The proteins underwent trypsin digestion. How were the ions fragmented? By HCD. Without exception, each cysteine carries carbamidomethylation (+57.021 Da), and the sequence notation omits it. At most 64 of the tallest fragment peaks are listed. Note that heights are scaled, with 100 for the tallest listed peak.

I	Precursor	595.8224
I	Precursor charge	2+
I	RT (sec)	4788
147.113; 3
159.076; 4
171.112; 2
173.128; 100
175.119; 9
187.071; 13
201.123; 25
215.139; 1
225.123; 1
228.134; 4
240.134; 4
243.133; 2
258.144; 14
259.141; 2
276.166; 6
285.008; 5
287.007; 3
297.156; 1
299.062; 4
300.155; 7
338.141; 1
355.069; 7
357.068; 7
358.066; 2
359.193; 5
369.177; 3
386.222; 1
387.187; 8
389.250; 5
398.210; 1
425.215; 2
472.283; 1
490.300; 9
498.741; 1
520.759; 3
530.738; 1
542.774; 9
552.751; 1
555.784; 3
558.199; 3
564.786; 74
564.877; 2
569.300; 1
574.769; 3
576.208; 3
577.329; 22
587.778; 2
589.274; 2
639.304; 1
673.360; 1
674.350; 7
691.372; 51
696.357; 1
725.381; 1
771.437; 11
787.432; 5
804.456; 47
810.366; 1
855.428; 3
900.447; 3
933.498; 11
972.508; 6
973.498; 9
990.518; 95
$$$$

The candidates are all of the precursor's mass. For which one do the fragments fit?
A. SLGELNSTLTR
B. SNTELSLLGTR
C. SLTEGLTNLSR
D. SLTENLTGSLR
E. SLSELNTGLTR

A, that is, SLGELNSTLTR.

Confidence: 0.99
Fragment ions:
mz,ion
159.076,internal-GE-CO
171.112,internal-LG
173.128,a(2)
175.119,y(1)
187.071,internal-GE
201.123,b(2)
215.139,internal-TL
225.123,internal-EL-H2O
228.134,internal-LN
240.134,b(3)-H2O
243.133,internal-EL
258.144,b(3)
259.141,y(2)-NH3
276.166,y(2)
300.155,internal-LGE
359.193,a(4)
369.177,b(4)-H2O
387.187,b(4)
389.250,y(3)
472.283,y(4)-H2O
490.300,y(4)
577.329,y(5)
673.360,y(6)-H2O
674.350,y(6)-NH3
691.372,y(6)
787.432,y(7)-NH3
804.456,y(7)
933.498,y(8)
972.508,y(9)-H2O
973.498,y(9)-NH3
990.518,y(9)